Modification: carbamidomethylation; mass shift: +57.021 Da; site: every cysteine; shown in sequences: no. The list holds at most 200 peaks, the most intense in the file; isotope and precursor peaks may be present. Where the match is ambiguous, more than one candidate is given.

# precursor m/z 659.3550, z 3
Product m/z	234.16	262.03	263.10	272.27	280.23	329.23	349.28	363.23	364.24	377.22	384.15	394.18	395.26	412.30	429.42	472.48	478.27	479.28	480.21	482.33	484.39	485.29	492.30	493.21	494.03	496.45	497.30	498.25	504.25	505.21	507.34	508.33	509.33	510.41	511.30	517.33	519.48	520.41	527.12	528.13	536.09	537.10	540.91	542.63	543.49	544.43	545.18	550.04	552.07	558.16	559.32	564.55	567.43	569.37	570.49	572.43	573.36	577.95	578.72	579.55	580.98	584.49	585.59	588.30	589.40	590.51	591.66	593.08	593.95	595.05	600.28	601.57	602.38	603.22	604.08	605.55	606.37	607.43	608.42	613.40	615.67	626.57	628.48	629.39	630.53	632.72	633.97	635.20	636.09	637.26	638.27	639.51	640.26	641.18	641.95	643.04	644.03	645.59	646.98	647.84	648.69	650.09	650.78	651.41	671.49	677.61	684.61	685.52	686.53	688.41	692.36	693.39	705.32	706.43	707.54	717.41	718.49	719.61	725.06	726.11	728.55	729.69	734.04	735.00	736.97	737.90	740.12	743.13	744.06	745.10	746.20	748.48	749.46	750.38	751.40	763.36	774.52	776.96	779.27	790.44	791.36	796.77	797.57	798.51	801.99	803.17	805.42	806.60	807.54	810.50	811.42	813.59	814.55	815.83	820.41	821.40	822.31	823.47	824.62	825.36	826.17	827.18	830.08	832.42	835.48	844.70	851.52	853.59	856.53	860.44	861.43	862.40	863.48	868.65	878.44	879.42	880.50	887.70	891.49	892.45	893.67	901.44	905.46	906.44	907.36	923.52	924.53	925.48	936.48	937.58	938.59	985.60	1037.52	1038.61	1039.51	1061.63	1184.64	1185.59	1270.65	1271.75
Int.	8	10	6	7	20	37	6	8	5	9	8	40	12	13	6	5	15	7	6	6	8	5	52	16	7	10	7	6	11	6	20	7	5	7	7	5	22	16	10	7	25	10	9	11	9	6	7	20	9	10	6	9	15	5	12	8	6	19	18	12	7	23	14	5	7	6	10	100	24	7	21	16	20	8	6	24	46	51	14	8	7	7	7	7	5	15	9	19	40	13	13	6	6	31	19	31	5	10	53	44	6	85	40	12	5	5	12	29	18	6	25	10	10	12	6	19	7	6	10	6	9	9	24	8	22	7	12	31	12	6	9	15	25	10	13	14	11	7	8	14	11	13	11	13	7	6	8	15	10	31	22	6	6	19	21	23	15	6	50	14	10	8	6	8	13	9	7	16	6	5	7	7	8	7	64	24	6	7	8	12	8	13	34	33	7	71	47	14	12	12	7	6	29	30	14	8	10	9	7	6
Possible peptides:
  LKDFPPVSTLDASLYGPR, 0.99
Modified residues: none
Precursor mass error: +0.9 ppm
Share of listed intensity explained: 18%
Backbone bonds with an ion: 11 of 17
From protein: Lipoxygenase (KP509_04G085300, A0A8T2V210)
Species: Ceratopteris richardii
Neutral mass: 1975.043 Da
Stretches of unproven order: L1-D3, P6-T9, P17-R18
Fragment annotation: [(272.27, "y2"), (329.23, "y3"), (492.30, "y4"), (493.21, "y4 isotope"), (496.45, "y9^2"), (504.25, "b4"), (550.04, "b10^2"), (605.55, "y5"), (607.43, "b11^2"), (643.04, "b12^2"), (688.41, "y13^2"), (692.36, "y6"), (693.39, "y6 isotope"), (736.97, "y14^2"), (743.13, "b14^2"), (763.36, "y7"), (810.50, "y15^2"), (824.62, "b15^2"), (878.44, "y8"), (879.42, "y8 isotope"), (985.60, "b9")]

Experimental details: The sample originates from Ceratopteris richardii. The protease here was trypsin. For these measurements the instrument was Orbitrap Fusion. Fragment m/z values are accurate only to about 0.5.